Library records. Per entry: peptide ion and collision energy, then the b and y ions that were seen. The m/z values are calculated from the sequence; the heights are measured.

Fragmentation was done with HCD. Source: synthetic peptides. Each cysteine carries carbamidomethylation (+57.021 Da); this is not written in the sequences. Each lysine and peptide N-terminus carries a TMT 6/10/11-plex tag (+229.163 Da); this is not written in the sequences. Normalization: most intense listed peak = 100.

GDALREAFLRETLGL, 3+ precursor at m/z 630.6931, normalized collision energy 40
(132.1019,28%) <y(1)>;
(189.1234,41%) <y(2)>;
(287.1917,6%) <b(1)>;
(302.2074,5%) <y(3)>;
(371.7241,28%) <b(5)^2+>;
(402.2186,100%) <b(2)>;
(436.2454,11%) <b(6)^2+>;
(471.7639,15%) <b(7)^2+>;
(473.2557,78%) <b(3)>;
(532.2977,4%) <y(5)>;
(545.2982,40%) <b(8)^2+>;
(586.3398,35%) <b(4)>;
(601.8402,34%) <b(9)^2+>;
(652.8697,7%) <y(11)^2+>;
(688.3988,40%) <y(6)>;
(709.4117,5%) <y(12)^2+>;
(744.9303,49%) <y(13)^2+>;
(801.4828,13%) <y(7)>;
(802.4437,12%) <y(14)^2+>;
(871.4835,11%) <b(6)>;
(948.5513,17%) <y(8)>;
(1019.5884,23%) <y(9)>;
(1148.6310,15%) <y(10)>

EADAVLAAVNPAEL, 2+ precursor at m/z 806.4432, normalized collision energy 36
(132.1019,2%) <y(1)>;
(261.1445,5%) <y(2)>;
(332.1816,3%) <y(3)>;
(359.2128,7%) <b(1)>;
(429.2344,34%) <y(4)>;
(430.2499,6%) <b(2)>;
(543.2773,4%) <y(5)>;
(545.2769,31%) <b(3)>;
(616.3140,39%) <b(4)>;
(715.3824,100%) <b(5)>;
(828.4664,57%) <b(6)>;
(899.5035,56%) <b(7)>;
(970.5406,62%) <b(8)>;
(1069.6091,20%) <b(9)>;
(1183.6520,15%) <b(10)>

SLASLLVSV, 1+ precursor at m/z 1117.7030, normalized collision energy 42
(205.1183,2%) <y(2)>;
(317.2022,71%) <b(1)>;
(430.2863,60%) <b(2)>;
(501.3234,76%) <b(3)>;
(588.3555,100%) <b(4)>;
(701.4395,22%) <b(5)>;
(814.5236,5%) <b(6)>

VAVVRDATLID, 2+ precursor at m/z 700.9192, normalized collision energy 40
(134.0448,2%) <y(1)>;
(247.1288,25%) <y(2)>;
(329.2386,67%) <b(1)>;
(377.7605,19%) <b(5)^2+>;
(400.2757,53%) <b(2)>;
(435.2740,76%) <b(6)^2+>;
(470.7925,11%) <b(7)^2+>;
(499.3441,87%) <b(3)>;
(521.3163,77%) <b(8)^2+>;
(577.8584,100%) <b(9)^2+>;
(598.4125,66%) <b(4)>;
(634.4004,40%) <b(10)^2+>;
(803.4258,7%) <y(7)>;
(869.5406,7%) <b(6)>;
(902.4942,8%) <y(8)>;
(940.5778,6%) <b(7)>;
(1001.5626,13%) <y(9)>;
(1041.6254,12%) <b(8)>;
(1072.5997,44%) <y(10)>;
(1154.7095,14%) <b(9)>

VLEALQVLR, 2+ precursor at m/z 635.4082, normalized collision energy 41
(175.1190,76%) <y(1)>;
(288.2030,10%) <y(2)>;
(329.2386,48%) <b(1)>;
(387.2714,7%) <y(3)>;
(442.3227,19%) <b(2)>;
(515.3300,7%) <y(4)>;
(571.3653,49%) <b(3)>;
(628.4141,8%) <y(5)>;
(642.4024,100%) <b(4)>;
(699.4512,37%) <y(6)>;
(755.4865,61%) <b(5)>;
(828.4938,22%) <y(7)>;
(883.5450,52%) <b(6)>;
(941.5778,55%) <y(8)>;
(982.6135,11%) <b(7)>